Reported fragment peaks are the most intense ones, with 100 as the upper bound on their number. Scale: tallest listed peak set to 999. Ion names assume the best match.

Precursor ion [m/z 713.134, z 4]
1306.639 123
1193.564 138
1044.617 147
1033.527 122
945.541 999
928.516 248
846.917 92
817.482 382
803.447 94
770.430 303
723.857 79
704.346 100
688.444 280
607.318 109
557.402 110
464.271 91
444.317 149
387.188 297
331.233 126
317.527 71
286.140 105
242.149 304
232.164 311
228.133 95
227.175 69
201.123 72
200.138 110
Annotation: nothing assigned
Putative IDs: not identified
Measured neutral mass: 2848.507 Da

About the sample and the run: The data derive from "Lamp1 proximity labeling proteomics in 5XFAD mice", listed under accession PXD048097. The sample is from Mus musculus. Protease for the digest: trypsin. Instrument: Q Exactive, HCD.